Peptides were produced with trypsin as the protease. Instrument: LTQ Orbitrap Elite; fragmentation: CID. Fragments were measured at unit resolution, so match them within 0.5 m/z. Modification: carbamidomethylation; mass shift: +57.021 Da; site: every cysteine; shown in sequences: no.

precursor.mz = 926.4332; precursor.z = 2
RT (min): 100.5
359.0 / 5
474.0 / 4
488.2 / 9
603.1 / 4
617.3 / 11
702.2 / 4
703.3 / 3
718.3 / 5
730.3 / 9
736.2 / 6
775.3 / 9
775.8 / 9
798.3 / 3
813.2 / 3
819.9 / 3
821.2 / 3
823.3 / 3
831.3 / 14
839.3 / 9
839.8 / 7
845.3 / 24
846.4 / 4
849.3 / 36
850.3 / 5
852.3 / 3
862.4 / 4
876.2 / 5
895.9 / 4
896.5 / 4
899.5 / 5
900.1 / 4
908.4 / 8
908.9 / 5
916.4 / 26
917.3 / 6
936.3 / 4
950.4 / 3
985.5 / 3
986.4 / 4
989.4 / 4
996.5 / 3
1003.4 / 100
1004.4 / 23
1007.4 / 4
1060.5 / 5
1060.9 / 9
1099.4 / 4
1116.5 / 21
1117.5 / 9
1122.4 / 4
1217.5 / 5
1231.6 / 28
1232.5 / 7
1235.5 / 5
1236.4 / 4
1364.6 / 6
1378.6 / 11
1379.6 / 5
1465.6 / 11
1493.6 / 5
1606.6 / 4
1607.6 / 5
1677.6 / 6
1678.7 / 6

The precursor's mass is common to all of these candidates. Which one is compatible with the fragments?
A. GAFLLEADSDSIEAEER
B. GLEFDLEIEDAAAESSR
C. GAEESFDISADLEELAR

C (GAEESFDISADLEELAR). For the b and y ions, the match counts are 3 for A, 4 for B and 24 for C.

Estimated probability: 99%
Peak labels: b5 (474.0), y4 (488.2), b6-H2O (603.1), y5 (617.3), b7-H2O (718.3), y6 (730.3), b7 (736.2), b8-H2O (831.3), y7 (845.3), y7 13C (846.4), b8 (849.3), b8 13C (850.3), y15++ (862.4), a9 (908.4), y8 (916.4), b9 (936.3), y9-H2O (985.5), y9-NH3 (986.4), b10-H2O (989.4), y9 (1003.4), y9 13C (1004.4), b10 (1007.4), y10-NH3 (1099.4), y10 (1116.5), y10 13C (1117.5), b11 (1122.4), b12-H2O (1217.5), y11 (1231.6), y11 13C (1232.5), b12 (1235.5), b12 13C (1236.4), b13 (1364.6), y12 (1378.6), y12 13C (1379.6), y13 (1465.6), b14 (1493.6), b15 (1606.6), b15 13C (1607.6), b16 (1677.6), b16 13C (1678.7)